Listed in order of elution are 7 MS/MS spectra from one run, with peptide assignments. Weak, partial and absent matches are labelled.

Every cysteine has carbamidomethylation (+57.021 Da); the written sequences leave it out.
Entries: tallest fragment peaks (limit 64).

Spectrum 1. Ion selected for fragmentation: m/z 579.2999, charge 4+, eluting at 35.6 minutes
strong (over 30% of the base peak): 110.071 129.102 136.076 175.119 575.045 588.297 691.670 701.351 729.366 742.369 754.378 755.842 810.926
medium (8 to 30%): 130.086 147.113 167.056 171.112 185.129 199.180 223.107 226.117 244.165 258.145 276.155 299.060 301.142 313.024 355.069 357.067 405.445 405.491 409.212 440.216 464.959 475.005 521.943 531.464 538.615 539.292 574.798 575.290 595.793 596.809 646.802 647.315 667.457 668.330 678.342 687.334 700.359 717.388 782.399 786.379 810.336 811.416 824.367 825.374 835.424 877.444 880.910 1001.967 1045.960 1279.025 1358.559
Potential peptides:
  KLALQLHPDRNPDDPQAQ(deam)EK (confidence 40%)
  KLALQLHPDRNPDDPQ(deam)AQEK (confidence 35%)
  KLALQLHPDRN(deam)PDDPQAQEK (confidence 10%)
Neutral mass: 2313.170 Da
Matched peaks (first sequence): 110.071 = imm(H), 129.102 = y1-H2O, 130.086 = y1-NH3, 147.113 = y1, 258.145 = y2-H2O, 276.155 = y2, 538.615 = b14^3+, 574.798 = prec-H2O^4+, 575.045 = prec-NH3^4+, 667.457 = b6, 691.670 = y18^3+, 701.351 = y6, 729.366 = y19^3+, 755.842 = y13^2+, 824.367 = y14^2+, 880.910 = y15^2+

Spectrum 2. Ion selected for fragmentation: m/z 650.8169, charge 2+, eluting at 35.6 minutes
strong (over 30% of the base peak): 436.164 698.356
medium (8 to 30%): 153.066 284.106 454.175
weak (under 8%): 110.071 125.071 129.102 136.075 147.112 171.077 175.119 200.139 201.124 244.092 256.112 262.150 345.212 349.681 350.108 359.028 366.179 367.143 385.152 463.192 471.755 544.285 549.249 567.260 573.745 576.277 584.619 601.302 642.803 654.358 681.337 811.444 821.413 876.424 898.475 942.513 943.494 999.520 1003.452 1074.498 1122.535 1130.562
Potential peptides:
  (ac)-AGMTSLPGGPQSR (confidence 99%)
Modified residues: acetylation on the N-terminus
Molecular formula: C53H89N17O19S
Error: -3.8 ppm
Bond coverage: 9 of 12
Neutral mass: 1299.619 Da
Order taken from the database: A1-G2, G9-Q11
Matched peaks: 153.066 = b2-H2O, 171.077 = b2, 175.119 = y1, 201.124 = SL internal, 262.150 = y2, 284.106 = b3-H2O, 349.681 = y7^2+, 385.152 = b4-H2O, 544.285 = y5, 601.302 = y6, 681.337 = y7-NH3, 698.356 = y7, 811.444 = y8, 898.475 = y9, 999.520 = y10, 1130.562 = y11

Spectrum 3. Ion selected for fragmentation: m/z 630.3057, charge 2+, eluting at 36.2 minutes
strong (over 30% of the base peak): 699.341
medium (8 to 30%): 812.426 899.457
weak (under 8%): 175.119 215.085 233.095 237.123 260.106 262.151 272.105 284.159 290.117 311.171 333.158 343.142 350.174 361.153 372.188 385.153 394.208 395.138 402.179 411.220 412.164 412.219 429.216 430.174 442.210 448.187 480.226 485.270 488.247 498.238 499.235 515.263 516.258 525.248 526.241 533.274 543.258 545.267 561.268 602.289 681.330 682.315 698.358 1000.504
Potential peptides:
  AGMTSLPGGPQ(deam)SR (confidence 99%)
Modified residues: deamidation on Q11
Molecular formula: C51H86N16O19S
Error: -0.6 ppm
Bond coverage: 9 of 12
Neutral mass: 1258.597 Da
Order taken from the database: A1-M3, P10-Q11
Matched peaks: 175.119 = y1, 215.085 = MT-H2O internal, 233.095 = MT internal, 260.106 = b3, 262.151 = y2, 272.105 = GMT-H2O internal, 290.117 = GMT internal, 333.158 = a4, 343.142 = b4-H2O, 350.174 = y7^2+, 361.153 = b4, 430.174 = b5-H2O, 448.187 = b5, 488.247 = y4, 533.274 = a6, 543.258 = b6-H2O, 545.267 = y5, 561.268 = b6, 602.289 = y6, 681.330 = y7-H2O, 682.315 = y7-NH3, 699.341 = y7, 812.426 = y8, 899.457 = y9, 1000.504 = y10

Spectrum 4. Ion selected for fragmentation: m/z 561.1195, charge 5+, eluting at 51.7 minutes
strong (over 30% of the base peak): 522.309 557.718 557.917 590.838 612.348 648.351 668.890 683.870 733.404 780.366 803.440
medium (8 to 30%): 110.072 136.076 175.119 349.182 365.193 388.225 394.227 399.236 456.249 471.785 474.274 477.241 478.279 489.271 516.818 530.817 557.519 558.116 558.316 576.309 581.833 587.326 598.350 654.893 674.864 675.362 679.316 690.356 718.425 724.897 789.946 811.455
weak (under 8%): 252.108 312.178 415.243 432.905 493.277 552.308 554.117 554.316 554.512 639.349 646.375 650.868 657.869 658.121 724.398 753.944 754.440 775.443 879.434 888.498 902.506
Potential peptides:
  RTRKYLELYIVADHTLFLTRHR (confidence 99%)
Modified residues: none
Molecular formula: C128H205N39O32
Error: -0.1 ppm
Bond coverage: 12 of 21
Neutral mass: 2800.561 Da
Order taken from the database: R1-E7, F17-R20
Matched peaks: 110.072 = imm(H), 136.076 = imm(Y), 175.119 = y1, 312.178 = y2, 394.227 = y9^3+, 415.243 = y6^2+, 456.249 = y11^3+, 471.785 = y7^2+, 474.274 = b7^2+, 489.271 = y12^3+, 522.309 = y8^2+, 530.817 = b8^2+, 557.519 = prec-H2O^5+, 557.718 = prec-NH3^5+, 557.917 = prec-NH3^5+ iso1, 558.116 = prec-NH3^5+ iso2, 558.316 = prec-NH3^5+ iso3, 581.833 = y9-H2O^2+, 590.838 = y9^2+, 612.348 = b9^2+, 639.349 = y10-H2O^2+, 648.351 = y10^2+, 668.890 = b10^2+, 674.864 = y11-H2O^2+, 675.362 = y11-NH3^2+, 683.870 = y11^2+, 718.425 = b11^2+, 724.398 = y12-H2O^2+, 724.897 = y12-NH3^2+, 733.404 = y12^2+, 753.944 = b12^2+, 754.440 = b12^2+ iso1, 789.946 = y13^2+, 811.455 = b13^2+

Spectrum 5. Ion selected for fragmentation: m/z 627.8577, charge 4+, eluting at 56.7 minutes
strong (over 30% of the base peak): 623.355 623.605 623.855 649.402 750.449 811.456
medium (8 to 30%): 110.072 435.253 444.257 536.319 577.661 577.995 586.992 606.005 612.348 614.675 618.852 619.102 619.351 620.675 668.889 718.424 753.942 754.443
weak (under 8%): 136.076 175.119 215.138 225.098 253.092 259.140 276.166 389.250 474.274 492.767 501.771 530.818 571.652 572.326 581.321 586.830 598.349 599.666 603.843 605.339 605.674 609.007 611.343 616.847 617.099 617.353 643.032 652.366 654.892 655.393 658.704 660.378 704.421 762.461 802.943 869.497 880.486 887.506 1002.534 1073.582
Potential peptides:
  RTRKYLELYIVADHTLFLTR (confidence 99%)
Modified residues: none
Molecular formula: C116H186N32O30
Error: +0.2 ppm
Bond coverage: 13 of 19
Neutral mass: 2507.402 Da
Order taken from the database: R1-E7
Matched peaks: 110.072 = imm(H), 136.076 = imm(Y), 175.119 = y1, 215.138 = TL internal, 225.098 = DH-CO internal, 253.092 = DH internal, 259.140 = y2-NH3, 276.166 = y2, 389.250 = y3, 435.253 = y7-H2O^2+, 444.257 = y7^2+, 474.274 = b7^2+, 492.767 = y8-H2O^2+, 501.771 = y8^2+, 530.818 = b8^2+, 536.319 = y4, 586.830 = y10^2+, 586.992 = b14^3+, 612.348 = b9^2+, 620.675 = b15^3+, 623.355 = prec-H2O^4+, 623.605 = prec-NH3^4+, 623.855 = prec-NH3^4+ iso1, 649.402 = y5, 660.378 = b10-NH3^2+, 668.889 = b10^2+, 718.424 = b11^2+, 750.449 = y6, 753.942 = b12^2+, 754.443 = b12^2+ iso1, 802.943 = b13-NH3^2+, 811.456 = b13^2+, 869.497 = y7-H2O, 887.506 = y7, 1002.534 = y8, 1073.582 = y9

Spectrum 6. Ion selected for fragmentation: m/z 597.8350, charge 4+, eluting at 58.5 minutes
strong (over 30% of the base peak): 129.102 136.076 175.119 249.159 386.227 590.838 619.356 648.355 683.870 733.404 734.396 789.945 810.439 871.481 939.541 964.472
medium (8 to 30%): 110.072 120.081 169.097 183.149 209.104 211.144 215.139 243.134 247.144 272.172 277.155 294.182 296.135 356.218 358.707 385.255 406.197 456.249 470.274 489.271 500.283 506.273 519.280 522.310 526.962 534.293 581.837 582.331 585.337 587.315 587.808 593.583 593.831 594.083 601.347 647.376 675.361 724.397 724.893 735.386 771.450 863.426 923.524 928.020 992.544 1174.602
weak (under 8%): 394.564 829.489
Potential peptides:
  KYLELYIVADHTLFLTRHR (confidence 99%)
Modified residues: none
Molecular formula: C112H174N30O28
Error: -0.2 ppm
Bond coverage: 10 of 18
Neutral mass: 2387.311 Da
Order taken from the database: K1-L3, T12-H18
Matched peaks: 110.072 = imm(H), 120.081 = imm(F), 136.076 = imm(Y), 175.119 = y1, 215.139 = TL internal, 243.134 = LE internal, 249.159 = YL-CO internal, 277.155 = YL internal, 356.218 = LEL internal, 406.197 = YLE internal, 456.249 = y11^3+, 489.271 = y12^3+, 519.280 = YLEL internal, 522.310 = y8^2+, 526.962 = y13^3+, 534.293 = b4, 581.837 = y9-H2O^2+, 590.838 = y9^2+, 593.583 = prec-NH3^4+, 593.831 = prec-NH3^4+ iso1, 594.083 = prec-NH3^4+ iso2, 647.376 = b5, 648.355 = y10^2+, 675.361 = y11-NH3^2+, 683.870 = y11^2+, 724.397 = y12-H2O^2+, 724.893 = y12-NH3^2+, 733.404 = y12^2+, 789.945 = y13^2+, 810.439 = b6, 871.481 = y14^2+, 923.524 = b7, 928.020 = y15^2+, 992.544 = y16^2+

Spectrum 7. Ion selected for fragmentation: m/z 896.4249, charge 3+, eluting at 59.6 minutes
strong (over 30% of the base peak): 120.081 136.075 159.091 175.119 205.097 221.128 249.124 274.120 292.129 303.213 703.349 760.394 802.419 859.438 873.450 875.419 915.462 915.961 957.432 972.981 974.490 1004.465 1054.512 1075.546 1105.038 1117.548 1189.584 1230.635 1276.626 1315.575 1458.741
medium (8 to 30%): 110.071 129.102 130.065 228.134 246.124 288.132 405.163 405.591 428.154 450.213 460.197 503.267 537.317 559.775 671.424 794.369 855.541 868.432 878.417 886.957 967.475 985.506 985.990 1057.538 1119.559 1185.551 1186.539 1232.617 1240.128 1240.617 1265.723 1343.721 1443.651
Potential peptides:
  FGSWTYDGSQVDIILEDQDVDKR via the M+1 peak (confidence 90%)
Modified residues: none
Molecular formula: C118H176N30O42
Bond coverage: 16 of 22
Neutral mass: 2686.253 Da (M+1 peak)
Order taken from the database: F1-G2, S9-V11, Q18-D21
Matched peaks: 120.081 = imm(F), 136.075 = imm(Y), 159.091 = imm(W), 175.119 = y1, 205.097 = b2, 228.134 = QV internal, 274.120 = b3-H2O, 288.132 = WT internal, 292.129 = b3, 303.213 = y2, 460.197 = b4-H2O, 760.394 = y6, 875.419 = y7, 886.957 = y15^2+, 915.462 = y16^2+, 915.961 = y16^2+ iso1, 972.981 = y17^2+, 1004.465 = y8, 1054.512 = y18^2+, 1105.038 = y19^2+, 1117.548 = y9, 1230.635 = y10, 1343.721 = y11, 1458.741 = y12

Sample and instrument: Sample organism: Homo sapiens. Cleaved with trypsin. Peptide fragmentation: HCD.